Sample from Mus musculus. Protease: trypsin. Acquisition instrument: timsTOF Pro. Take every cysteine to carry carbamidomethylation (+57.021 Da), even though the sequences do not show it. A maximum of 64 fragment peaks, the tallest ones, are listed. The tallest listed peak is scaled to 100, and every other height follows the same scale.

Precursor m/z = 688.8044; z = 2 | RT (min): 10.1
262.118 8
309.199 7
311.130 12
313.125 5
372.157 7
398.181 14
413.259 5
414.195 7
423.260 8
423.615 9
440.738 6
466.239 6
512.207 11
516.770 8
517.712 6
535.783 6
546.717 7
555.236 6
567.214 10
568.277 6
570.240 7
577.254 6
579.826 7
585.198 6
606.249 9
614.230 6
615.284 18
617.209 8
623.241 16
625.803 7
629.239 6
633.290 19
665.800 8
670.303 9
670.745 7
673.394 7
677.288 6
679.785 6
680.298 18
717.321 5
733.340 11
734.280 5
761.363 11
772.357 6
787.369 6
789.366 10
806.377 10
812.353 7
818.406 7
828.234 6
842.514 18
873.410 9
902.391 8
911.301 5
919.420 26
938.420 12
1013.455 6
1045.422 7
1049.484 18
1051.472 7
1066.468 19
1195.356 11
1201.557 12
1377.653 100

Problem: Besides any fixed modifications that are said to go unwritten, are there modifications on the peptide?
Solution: No, none.

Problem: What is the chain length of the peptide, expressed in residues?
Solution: 11 residues in total.

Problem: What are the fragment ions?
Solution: 262.118 = b2, 633.290 = b5, 761.363 = b6, 919.420 = b8, 615.284 = b10²⁺, 902.391 = b8-NH3, 1049.484 = b9-NH3, 680.298 = parent-NH3²⁺

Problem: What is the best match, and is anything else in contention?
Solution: FNKDQQSAFYE
Certainty: 95%
Other candidates: none close

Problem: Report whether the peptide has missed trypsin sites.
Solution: Yes, 1; the enzyme did not cut after K3.

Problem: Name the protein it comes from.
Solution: Immunoglobulin G-binding protein A (spa, P38507, Staphylococcus aureus), residues 100 to 110.

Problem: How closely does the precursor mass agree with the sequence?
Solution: theoretical_mz=688.8095; error=-7.4 ppm.

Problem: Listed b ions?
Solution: b2, b5, b6, b8 and b10.